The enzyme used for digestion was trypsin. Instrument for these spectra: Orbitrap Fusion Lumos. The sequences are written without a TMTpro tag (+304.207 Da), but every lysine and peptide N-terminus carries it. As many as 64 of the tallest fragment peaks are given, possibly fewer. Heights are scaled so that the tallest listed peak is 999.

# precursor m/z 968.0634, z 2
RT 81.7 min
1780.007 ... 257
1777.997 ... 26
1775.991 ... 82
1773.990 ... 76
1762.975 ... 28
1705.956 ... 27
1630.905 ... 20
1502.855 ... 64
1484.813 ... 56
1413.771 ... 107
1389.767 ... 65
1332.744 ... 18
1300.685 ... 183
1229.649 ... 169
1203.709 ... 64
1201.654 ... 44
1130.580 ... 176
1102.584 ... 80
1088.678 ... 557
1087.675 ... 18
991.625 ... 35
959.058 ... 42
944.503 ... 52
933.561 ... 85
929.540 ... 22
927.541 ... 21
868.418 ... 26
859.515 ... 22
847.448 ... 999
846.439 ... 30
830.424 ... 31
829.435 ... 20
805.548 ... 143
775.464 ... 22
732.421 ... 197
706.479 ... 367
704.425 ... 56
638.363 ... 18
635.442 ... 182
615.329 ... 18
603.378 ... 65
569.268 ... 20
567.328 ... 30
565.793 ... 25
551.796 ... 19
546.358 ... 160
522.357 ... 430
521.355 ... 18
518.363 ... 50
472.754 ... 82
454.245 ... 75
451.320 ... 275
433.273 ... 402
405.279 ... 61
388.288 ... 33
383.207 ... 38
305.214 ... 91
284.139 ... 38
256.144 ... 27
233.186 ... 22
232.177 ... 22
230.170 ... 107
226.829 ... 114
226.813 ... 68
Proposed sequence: QLGEDPWVAIAK
Probability: 99%
Formula: C77[13C]14H145N17[15N]4O24
Precursor error: +0.0 ppm
Peak identities:
1780.007 ... 257 <?>
1777.997 ... 26 <?>
1775.991 ... 82 <?>
1773.990 ... 76 <?>
1762.975 ... 28 <?>
1705.956 ... 27 <?>
1630.905 ... 20 <?>
1502.855 ... 64 <y11>
1484.813 ... 56 <b11>
1413.771 ... 107 <b10>
1389.767 ... 65 <y10>
1332.744 ... 18 <y9>
1300.685 ... 183 <b9>
1229.649 ... 169 <b8>
1203.709 ... 64 <y8>
1201.654 ... 44 <a8>
1130.580 ... 176 <b7>
1102.584 ... 80 <a7>
1088.678 ... 557 <y7>
1087.675 ... 18 <?>
991.625 ... 35 <y6>
959.058 ... 42 <precursor-H2O++>
944.503 ... 52 <b6>
933.561 ... 85 <?>
929.540 ... 22 <?>
927.541 ... 21 <?>
868.418 ... 26 <?>
859.515 ... 22 <?>
847.448 ... 999 <b5>
846.439 ... 30 <?>
830.424 ... 31 <b5-NH3>
829.435 ... 20 <b5-H2O>
805.548 ... 143 <y5>
775.464 ... 22 <?>
732.421 ... 197 <b4>
706.479 ... 367 <y4>
704.425 ... 56 <a4>
638.363 ... 18 <int(PWVAIA)>
635.442 ... 182 <y3>
615.329 ... 18 <?>
603.378 ... 65 <b3>
569.268 ... 20 <?>
567.328 ... 30 <int(PWVAI)>
565.793 ... 25 <?>
551.796 ... 19 <?>
546.358 ... 160 <b2>
522.357 ... 430 <y2>
521.355 ... 18 <?>
518.363 ... 50 <a2>
472.754 ... 82 <?>
454.245 ... 75 <int(PWVA)>
451.320 ... 275 <y1>
433.273 ... 402 <b1>
405.279 ... 61 <a1>
388.288 ... 33 <?>
383.207 ... 38 <int(PWV)>
305.214 ... 91 <intact tag>
284.139 ... 38 <int(PW)>
256.144 ... 27 <int(PW-CO)>
233.186 ... 22 <?>
232.177 ... 22 <?>
230.170 ... 107 <?>
226.829 ... 114 <?>
226.813 ... 68 <?>